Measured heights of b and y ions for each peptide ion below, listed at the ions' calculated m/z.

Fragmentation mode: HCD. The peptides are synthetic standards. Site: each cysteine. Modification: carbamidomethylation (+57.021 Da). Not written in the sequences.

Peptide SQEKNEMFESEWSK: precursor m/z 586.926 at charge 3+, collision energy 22
147.11 (26.7)[y1] 216.10 (38.6)[b2]
234.14 (12.1)[y2] 345.14 (5.6)[b3]
358.66 (20.6)[b6^2+] 420.22 (11.0)[y3]
424.18 (22.7)[b7^2+] 456.71 (39.7)[y7^2+]
497.72 (18.8)[b8^2+] 549.27 (16.1)[y4]
562.24 (22.4)[b9^2+] 605.76 (6.4)[b10^2+]
636.30 (82.8)[y5] 707.82 (6.4)[y11^2+]
716.32 (67.3)[b6] 765.34 (87.8)[y6]
772.34 (69.4)[y12^2+] 847.36 (57.6)[b7]
912.41 (100.0)[y7] 994.43 (9.1)[b8]
1043.45 (8.6)[y8]

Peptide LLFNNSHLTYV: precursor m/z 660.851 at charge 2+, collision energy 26
118.09 (9.2)[y1] 227.18 (55.4)[b2]
281.15 (32.6)[y2] 470.26 (4.1)[b8^2+]
520.78 (6.7)[b9^2+] 547.77 (16.0)[y9^2+]
602.31 (8.4)[b10^2+] 719.37 (7.9)[y6]
826.42 (8.6)[b7] 833.42 (7.1)[y7]
939.50 (11.5)[b8] 947.46 (21.0)[y8]
1040.55 (35.3)[b9] 1094.53 (100.0)[y9]
1203.62 (6.4)[b10] 1207.61 (10.1)[y10]

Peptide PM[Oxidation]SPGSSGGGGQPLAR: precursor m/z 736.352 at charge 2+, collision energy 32
175.12 (9.1)[y1] 245.10 (91.1)[b2]
246.16 (5.6)[y2] 332.13 (65.0)[b3]
456.29 (21.9)[y4] 486.20 (2.6)[b5]
570.79 (66.0)[y13^2+] 573.23 (1.7)[b6]
614.31 (29.4)[y14^2+] 641.37 (4.4)[y6]
660.27 (1.5)[b7] 687.83 (2.9)[y15^2+]
698.39 (6.7)[y7] 755.42 (11.2)[y8]
812.44 (30.8)[y9] 899.47 (27.6)[y10]
986.50 (17.5)[y11] 1016.41 (3.7)[b12]
1043.52 (22.2)[y12] 1140.58 (100.0)[y13]
1227.61 (75.2)[y14] 1374.64 (2.8)[y15]

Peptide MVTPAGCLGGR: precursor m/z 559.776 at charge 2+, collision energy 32
175.12 (6.7)[y1] 231.12 (39.9)[b2]
232.14 (1.3)[y2] 281.64 (0.4)[y5^2+]
289.16 (6.6)[y3] 332.16 (14.7)[b3]
345.67 (0.8)[y7^2+] 394.20 (67.1)[y8^2+]
402.25 (4.0)[y4] 444.72 (33.0)[y9^2+]
500.25 (0.8)[b5] 562.28 (4.7)[y5]
619.30 (23.4)[y6] 690.34 (25.0)[y7]
787.39 (100.0)[y8] 888.44 (40.6)[y9]
987.50 (4.7)[y10]

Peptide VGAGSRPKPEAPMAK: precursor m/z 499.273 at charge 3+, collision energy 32
147.11 (6.8)[y1] 157.10 (11.4)[b2]
218.15 (5.7)[y2] 228.13 (1.6)[b3]
323.67 (0.6)[y6^2+] 349.19 (0.9)[y3]
372.19 (5.0)[b5] 372.19 (5.0)[y7^2+]
377.22 (1.2)[b8^2+] 446.24 (9.0)[y4]
517.28 (4.9)[y5] 525.79 (1.0)[b11^2+]
528.29 (0.5)[b6] 606.33 (2.4)[y11^2+]
634.84 (16.7)[y12^2+] 639.83 (1.8)[b13^2+]
646.32 (1.9)[y6] 670.36 (24.2)[y13^2+]
675.35 (1.3)[b14^2+] 698.87 (100.0)[y14^2+]
743.38 (4.5)[y7] 753.44 (3.4)[b8]
968.52 (1.6)[y9] 1050.57 (0.7)[b11]

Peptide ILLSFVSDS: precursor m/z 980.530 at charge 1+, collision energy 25
106.05 (0.5)[y1] 221.08 (2.9)[y2]
227.18 (36.1)[b2] 308.11 (17.1)[y3]
340.26 (26.4)[b3] 407.18 (19.4)[y4]
427.29 (28.9)[b4] 554.25 (37.1)[y5]
574.36 (77.4)[b5] 641.28 (34.3)[y6]
673.43 (100.0)[b6] 754.36 (27.0)[y7]
760.46 (16.5)[b7] 867.45 (3.0)[y8]
875.49 (33.2)[b8]

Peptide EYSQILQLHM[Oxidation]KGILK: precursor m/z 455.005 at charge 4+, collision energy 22
147.11 (11.3)[y1] 187.14 (2.0)[y3^2+]
260.20 (4.4)[y2] 293.11 (5.0)[b2]
319.20 (1.9)[y8^3+] 353.22 (4.9)[y6^2+]
361.88 (10.7)[y9^3+] 399.58 (67.1)[y10^3+]
421.75 (13.1)[y7^2+] 430.30 (3.1)[y4]
437.27 (83.2)[y11^3+] 478.29 (28.5)[y8^2+]
479.96 (13.1)[y12^3+] 508.20 (8.8)[b4]
508.97 (100.0)[y13^3+] 542.32 (57.0)[y9^2+]
557.64 (2.0)[b14^3+] 563.32 (5.3)[y14^3+]
598.86 (79.3)[y10^2+] 621.29 (7.7)[b5]
655.40 (76.2)[y11^2+] 842.49 (1.9)[y7]

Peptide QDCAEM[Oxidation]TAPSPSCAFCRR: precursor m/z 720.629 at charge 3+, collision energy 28
175.12 (8.5)[y1] 244.09 (11.4)[b2]
404.12 (8.1)[b3] 435.20 (4.6)[y6^2+]
527.24 (11.4)[y8^2+] 570.76 (6.1)[y9^2+]
619.28 (100.0)[y10^2+] 654.80 (48.9)[y11^2+]
705.32 (69.4)[y12^2+] 778.84 (58.4)[y13^2+]
843.36 (51.2)[y14^2+] 878.88 (30.8)[y15^2+]
958.90 (27.2)[y16^2+] 1016.41 (10.4)[y17^2+]

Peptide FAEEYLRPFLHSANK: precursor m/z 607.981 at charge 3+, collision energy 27
147.11 (2.8)[y1] 219.11 (29.0)[b2]
261.16 (3.3)[y2] 278.65 (2.1)[y5^2+]
332.19 (2.0)[y3] 348.16 (5.3)[b3]
419.22 (5.7)[y4] 455.23 (2.2)[b7^2+]
477.20 (2.9)[b4] 535.30 (6.8)[y9^2+]
556.28 (5.0)[y5] 591.84 (6.7)[y10^2+]
669.37 (1.5)[y6] 673.37 (21.6)[y11^2+]
737.89 (26.2)[y12^2+] 802.41 (100.0)[y13^2+]
837.93 (50.1)[y14^2+] 913.49 (3.7)[y8]

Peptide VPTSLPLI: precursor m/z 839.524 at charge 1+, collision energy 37
132.10 (2.8)[y1] 197.13 (75.1)[b2]
245.19 (44.7)[y2] 298.18 (40.3)[b3]
342.24 (100.0)[y3] 385.21 (83.6)[b4]
455.32 (5.9)[y4] 498.29 (17.5)[b5]
595.34 (4.4)[b6] 740.46 (11.3)[y7]

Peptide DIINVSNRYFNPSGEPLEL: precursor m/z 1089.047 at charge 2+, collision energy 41
132.10 (18.7)[y1] 229.12 (99.8)[b2]
261.14 (31.0)[y2] 342.20 (38.2)[b3]
374.23 (18.2)[y3] 456.25 (46.8)[b4]
471.28 (100.0)[y4] 538.28 (7.9)[b9^2+]
555.31 (26.9)[b5] 642.35 (5.8)[b6]
711.36 (4.4)[y12^2+] 841.43 (9.1)[y8]
912.49 (38.9)[b8] 1075.55 (15.5)[b9]
1222.62 (14.9)[b10] 1336.66 (35.5)[b11]

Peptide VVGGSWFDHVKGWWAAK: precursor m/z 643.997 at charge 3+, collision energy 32
147.11 (10.5)[y1] 159.09 (10.5)[Imm-W]
199.14 (21.0)[b2] 218.15 (8.9)[y2]
256.17 (1.8)[b3] 289.19 (10.7)[y3]
313.19 (0.7)[b4] 475.27 (7.6)[y4]
541.80 (4.3)[y9^2+] 599.31 (3.0)[y10^2+]
661.35 (2.6)[y5] 672.85 (7.0)[y11^2+]
718.37 (9.8)[y6] 765.89 (7.4)[y12^2+]
809.40 (4.3)[y13^2+] 837.91 (8.4)[y14^2+]
846.46 (11.0)[y7] 866.42 (100.0)[y15^2+]
915.96 (16.1)[y16^2+] 945.53 (5.2)[y8]
1082.59 (6.1)[y9] 1197.62 (4.8)[y10]
1344.68 (2.3)[y11]